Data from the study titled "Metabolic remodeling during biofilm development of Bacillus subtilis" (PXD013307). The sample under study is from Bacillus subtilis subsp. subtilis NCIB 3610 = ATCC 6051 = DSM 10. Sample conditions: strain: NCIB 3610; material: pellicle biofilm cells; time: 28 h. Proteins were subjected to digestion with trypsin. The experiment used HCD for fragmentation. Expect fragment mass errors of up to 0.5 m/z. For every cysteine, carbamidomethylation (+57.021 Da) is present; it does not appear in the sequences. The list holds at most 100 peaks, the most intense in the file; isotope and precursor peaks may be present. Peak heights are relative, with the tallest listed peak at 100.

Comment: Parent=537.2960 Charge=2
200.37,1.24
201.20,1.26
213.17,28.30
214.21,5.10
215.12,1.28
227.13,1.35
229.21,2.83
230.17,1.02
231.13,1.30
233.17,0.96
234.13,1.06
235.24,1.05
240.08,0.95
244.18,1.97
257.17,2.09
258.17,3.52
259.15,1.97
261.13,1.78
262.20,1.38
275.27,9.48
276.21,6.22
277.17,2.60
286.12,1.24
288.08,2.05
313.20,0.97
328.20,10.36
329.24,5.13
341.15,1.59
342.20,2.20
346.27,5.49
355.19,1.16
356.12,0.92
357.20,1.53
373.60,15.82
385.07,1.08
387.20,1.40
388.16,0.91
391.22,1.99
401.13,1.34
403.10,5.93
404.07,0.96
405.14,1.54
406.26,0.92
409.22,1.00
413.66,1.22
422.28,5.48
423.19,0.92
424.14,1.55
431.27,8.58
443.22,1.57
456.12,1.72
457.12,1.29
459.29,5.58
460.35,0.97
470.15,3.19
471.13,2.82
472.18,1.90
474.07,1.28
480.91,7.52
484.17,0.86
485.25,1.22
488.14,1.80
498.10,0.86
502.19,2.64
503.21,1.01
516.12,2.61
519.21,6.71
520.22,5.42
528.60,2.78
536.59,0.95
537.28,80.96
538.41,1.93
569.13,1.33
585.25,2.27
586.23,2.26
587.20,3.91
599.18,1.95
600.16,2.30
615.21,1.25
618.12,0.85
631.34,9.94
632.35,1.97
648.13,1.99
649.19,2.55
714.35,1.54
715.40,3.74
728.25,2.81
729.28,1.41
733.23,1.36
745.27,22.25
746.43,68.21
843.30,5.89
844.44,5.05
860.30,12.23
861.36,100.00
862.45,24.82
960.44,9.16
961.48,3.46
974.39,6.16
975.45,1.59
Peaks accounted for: 213.17 b_2, 257.17 y_2-H2O, 258.17 y_2-NH3, 275.27 y_2, 328.20 b_3, 346.27 y_3, 373.60 y_7++, 431.27 y_8++, 459.29 y_4, 460.35 y_4 13C, 480.91 y_9++, 631.34 y_6, 632.35 y_6 13C, 746.43 y_7, 861.36 y_8, 862.45 y_8 13C, 960.44 y_9, 961.48 y_9 13C
Call: LVDDGDIAKK
Assignment confidence: 0.99
Other contenders: n/a
PTMs: none; Precursor error: +0.9 ppm; Intensity explained: 52%; Cleavages seen: 7 of 9; Taxon: Bacillus subtilis; Stretches of unproven order: G5-D6